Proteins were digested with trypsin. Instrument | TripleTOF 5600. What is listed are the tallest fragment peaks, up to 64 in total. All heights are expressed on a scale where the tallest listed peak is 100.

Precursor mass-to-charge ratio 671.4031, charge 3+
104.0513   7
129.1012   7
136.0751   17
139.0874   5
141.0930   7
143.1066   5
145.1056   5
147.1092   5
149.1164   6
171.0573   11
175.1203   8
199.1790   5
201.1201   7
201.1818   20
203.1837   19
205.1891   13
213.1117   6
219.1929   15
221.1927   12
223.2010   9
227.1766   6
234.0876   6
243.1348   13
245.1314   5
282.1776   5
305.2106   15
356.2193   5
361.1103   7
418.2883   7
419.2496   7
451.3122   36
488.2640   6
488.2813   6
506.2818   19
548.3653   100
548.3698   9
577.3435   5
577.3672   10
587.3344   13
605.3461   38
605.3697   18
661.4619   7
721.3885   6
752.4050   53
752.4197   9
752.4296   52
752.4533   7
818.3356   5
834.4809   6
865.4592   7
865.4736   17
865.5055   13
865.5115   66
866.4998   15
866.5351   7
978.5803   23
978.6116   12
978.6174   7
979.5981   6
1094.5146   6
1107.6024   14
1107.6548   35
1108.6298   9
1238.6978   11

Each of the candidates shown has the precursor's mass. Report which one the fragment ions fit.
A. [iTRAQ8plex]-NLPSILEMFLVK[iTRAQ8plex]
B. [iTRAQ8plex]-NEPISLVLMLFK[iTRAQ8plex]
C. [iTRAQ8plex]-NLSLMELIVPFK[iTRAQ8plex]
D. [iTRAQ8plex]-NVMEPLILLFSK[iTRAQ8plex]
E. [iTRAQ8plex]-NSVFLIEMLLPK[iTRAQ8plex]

[iTRAQ8plex]-NSVFLIEMLLPK[iTRAQ8plex], option E. Number of matched b and y ions: 2 for A, 2 for B, 2 for C, 2 for D and 11 for E.

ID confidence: almost certain, 99%
Identified fragments:
mz,ion
865.5115,b5+
605.3461,b3+
451.3122,y1+
1107.6548,b7+
978.5803,b6+
506.2818,b2+
305.2106,tag ion
587.3344,b3-H2O+
1238.6978,b8+
577.3672,a3+
752.4197,b4+
548.3698,y2+
419.2496,b1+
104.0513,immonium M
661.4619,y3+
488.2813,b2-H2O+